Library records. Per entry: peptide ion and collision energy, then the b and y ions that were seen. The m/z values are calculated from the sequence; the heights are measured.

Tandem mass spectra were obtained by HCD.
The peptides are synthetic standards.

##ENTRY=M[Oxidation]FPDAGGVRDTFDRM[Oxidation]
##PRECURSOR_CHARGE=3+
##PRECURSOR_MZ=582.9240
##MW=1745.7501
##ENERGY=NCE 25
Mass,height,assignment
166.053,7,y1
219.094,1,y3²⁺
295.111,10,b2
322.154,1,y2
585.272,3,y10²⁺
620.791,9,y11²⁺
678.304,5,y12²⁺
685.297,1,y5
726.830,100,y13²⁺
800.365,4,y14²⁺
$$$$

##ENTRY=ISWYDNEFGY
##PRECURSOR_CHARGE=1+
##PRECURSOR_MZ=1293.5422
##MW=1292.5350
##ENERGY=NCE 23
Mass,height,assignment
386.171,7,y3
387.203,6,b3
515.214,2,y4
550.266,8,b4
629.257,17,y5
665.293,18,b5
744.284,24,y6
779.336,20,b6
907.347,42,y7
908.378,100,b7
1055.447,77,b8
1093.426,45,y8
1112.468,37,b9
1180.458,7,y9
$$$$

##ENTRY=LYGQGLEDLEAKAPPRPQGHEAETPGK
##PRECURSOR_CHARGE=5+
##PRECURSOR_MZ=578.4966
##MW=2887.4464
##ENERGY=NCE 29
Mass,height,assignment
147.113,6,y1
204.134,3,y2
277.155,29,b2
301.187,30,y3
334.176,5,b3
402.235,7,y4
462.235,3,b4
500.923,6,y14³⁺
519.256,2,b5
524.602,4,y15³⁺
531.277,4,y5
567.301,5,y16³⁺
590.980,12,y17³⁺
602.314,6,y6
633.994,5,y18³⁺
653.829,6,y12²⁺
671.689,13,y19³⁺
694.856,12,b13²⁺
702.355,5,y13²⁺
710.031,17,y20³⁺
731.357,3,y7
750.881,37,y14²⁺
753.045,38,y21³⁺
761.383,2,b7
786.400,22,y15²⁺
790.740,12,y22³⁺
809.747,100,y23³⁺
850.447,6,y16²⁺
871.440,10,y25³⁺
876.410,3,b8
885.966,8,y17²⁺
950.487,3,y18²⁺
1064.543,5,y20²⁺
$$$$

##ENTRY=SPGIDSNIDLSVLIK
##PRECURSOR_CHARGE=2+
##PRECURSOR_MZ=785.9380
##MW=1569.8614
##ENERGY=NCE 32
Mass,height,assignment
147.113,28,y1
185.092,31,b2
242.114,100,b3
260.197,35,y2
355.198,23,b4
373.281,31,y3
470.225,26,b5
472.349,13,y4
557.257,2,b6
559.381,24,y5
671.299,5,b7
672.465,25,y6
742.422,51,y14²⁺
784.384,11,b8
787.492,39,y7
899.411,15,b9
900.576,18,y8
1012.495,6,b10
1014.619,20,y9
1099.527,8,b11
1101.651,39,y10
1198.595,9,b12
1216.678,94,y11
1311.679,6,b13
1329.762,11,y12
1386.784,28,y13
$$$$

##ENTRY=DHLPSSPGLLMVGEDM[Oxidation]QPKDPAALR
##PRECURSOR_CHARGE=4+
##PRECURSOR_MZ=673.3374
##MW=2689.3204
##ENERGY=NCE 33
Mass,height,assignment
175.119,11,y1
253.093,21,b2
288.203,3,y2
359.240,1,y3
366.177,35,b3
367.677,1,b7²⁺
396.188,8,b8²⁺
430.277,1,y4
434.256,4,y8²⁺
452.730,17,b9²⁺
463.230,1,b4
498.285,1,y9²⁺
509.272,15,b10²⁺
514.924,2,y14³⁺
527.330,88,y5
550.262,2,b5
571.803,17,y10²⁺
574.792,3,b11²⁺
629.316,11,y11²⁺
637.294,12,b6
642.357,8,y6
652.837,2,b13²⁺
685.352,3,y19³⁺
693.838,11,y12²⁺
722.348,100,y13²⁺
770.452,2,y7
771.883,59,y14²⁺
791.368,40,b8
837.403,36,y15²⁺
839.410,2,b24³⁺
867.505,36,y8
893.945,8,y16²⁺
904.452,52,b9
995.563,4,y9
1017.536,25,b10
1148.577,8,b11
1443.690,1,y13
$$$$

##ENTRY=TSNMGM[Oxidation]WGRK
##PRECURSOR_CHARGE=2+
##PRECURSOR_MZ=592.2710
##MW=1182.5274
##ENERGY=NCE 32
Mass,height,assignment
147.113,34,y1
189.087,32,b2
303.130,38,b3
360.235,22,y3
375.689,8,y6²⁺
434.170,7,b4
441.210,18,y7²⁺
498.231,66,y8²⁺
541.747,47,y9²⁺
546.315,36,y4
693.350,11,y5
750.372,100,y6
881.412,42,y7
995.455,38,y8
1037.429,9,b9
1082.487,6,y9
$$$$

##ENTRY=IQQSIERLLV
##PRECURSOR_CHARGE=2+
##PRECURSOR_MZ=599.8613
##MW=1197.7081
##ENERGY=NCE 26
Mass,height,assignment
118.086,2,y1
231.170,8,y2
242.150,57,b2
344.254,1,y3
370.208,12,b3
415.261,1,y7²⁺
428.238,17,b7²⁺
457.241,3,b4
479.290,5,y8²⁺
484.780,38,b8²⁺
500.355,7,y4
541.322,15,b9²⁺
543.319,11,y9²⁺
570.325,1,b5
629.398,18,y5
742.482,11,y6
829.514,42,y7
855.468,6,b7
957.573,100,y8
968.552,20,b8
1081.636,4,b9
1085.631,4,y9
$$$$

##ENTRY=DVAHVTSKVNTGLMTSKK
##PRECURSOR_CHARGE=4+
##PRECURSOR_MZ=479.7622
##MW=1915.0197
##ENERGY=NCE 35
Mass,height,assignment
147.113,76,y1
181.624,2,y3²⁺
212.103,5,b4²⁺
215.103,32,b2
232.147,12,y4²⁺
275.208,33,y2
286.140,7,b3
297.668,17,y5²⁺
354.210,6,y6²⁺
360.202,2,y10³⁺
362.240,38,y3
382.720,5,y7²⁺
419.725,3,b8²⁺
423.199,27,b4
433.244,6,y8²⁺
463.287,100,y4
469.259,10,b9²⁺
490.266,11,y9²⁺
522.267,20,b5
526.280,10,b10²⁺
539.800,6,y10²⁺
544.303,21,y15³⁺
567.982,40,y16³⁺
576.804,5,b11²⁺
594.328,57,y5
601.005,10,y17³⁺
603.847,4,y11²⁺
605.315,30,b12²⁺
623.315,13,b6
647.363,9,y12²⁺
661.857,11,b13²⁺
697.887,14,y13²⁺
707.412,22,y6
710.347,5,b7
727.377,8,b14²⁺
747.421,17,y14²⁺
764.433,11,y7
838.442,5,b8
865.481,5,y8
979.524,6,y9
1078.593,3,y10
$$$$

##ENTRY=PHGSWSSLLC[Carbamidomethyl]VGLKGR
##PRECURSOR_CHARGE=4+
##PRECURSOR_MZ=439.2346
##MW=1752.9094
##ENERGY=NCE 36
Mass,height,assignment
175.119,16,y1
232.140,12,y2
235.119,40,b2
265.674,4,y5²⁺
315.208,15,y6²⁺
360.235,14,y3
379.172,12,b4
395.224,36,y7²⁺
451.766,25,y8²⁺
473.319,13,y4
530.341,100,y5
565.252,4,b5
629.409,62,y6
789.440,65,y7
902.524,23,y8
$$$$

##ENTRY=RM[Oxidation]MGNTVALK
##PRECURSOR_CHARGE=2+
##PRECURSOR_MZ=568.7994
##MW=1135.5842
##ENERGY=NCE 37
Mass,height,assignment
147.113,100,y1
260.197,53,y2
303.628,4,b5²⁺
331.234,29,y3
354.152,38,b6²⁺
403.686,3,b7²⁺
430.302,3,y4
435.184,4,b3
439.205,2,b8²⁺
492.206,2,b4
531.350,1,y5
606.249,13,b5
702.414,1,y7
707.296,80,b6
806.365,27,b7
877.402,53,b8
990.486,11,b9
$$$$

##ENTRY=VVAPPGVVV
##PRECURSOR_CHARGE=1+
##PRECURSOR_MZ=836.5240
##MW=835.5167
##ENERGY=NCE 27
Mass,height,assignment
199.144,1,b2
217.155,1,y2
270.181,1,b3
367.234,1,b4
464.287,1,b5
470.297,5,y5
521.308,8,b6
567.350,100,y6
620.377,17,b7
638.387,13,y7
719.445,6,b8
$$$$

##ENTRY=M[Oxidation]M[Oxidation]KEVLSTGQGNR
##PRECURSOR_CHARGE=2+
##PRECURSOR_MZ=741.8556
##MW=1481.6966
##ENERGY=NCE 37
Mass,height,assignment
175.119,11,y1
295.078,15,b2
346.183,7,y3
423.173,5,b3
474.242,2,y4
531.263,18,y5
552.216,7,b4
594.820,16,y11²⁺
632.311,26,y6
651.284,2,b5
719.343,79,y7
832.427,100,y8
931.496,83,y9
1060.538,91,y10
1188.633,46,y11
$$$$

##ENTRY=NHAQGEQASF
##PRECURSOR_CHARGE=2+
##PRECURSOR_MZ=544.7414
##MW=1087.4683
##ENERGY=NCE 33
Mass,height,assignment
166.086,100,y1
252.109,39,b2
253.118,95,y2
319.138,19,b6²⁺
323.146,32,b3
324.155,6,y3
383.167,21,b7²⁺
418.686,15,b8²⁺
451.205,36,b4
452.214,7,y4
462.202,5,b9²⁺
508.226,21,b5
637.269,77,b6
638.278,18,y6
765.327,88,b7
766.337,23,y7
836.365,61,b8
837.374,18,y8
923.397,15,b9
$$$$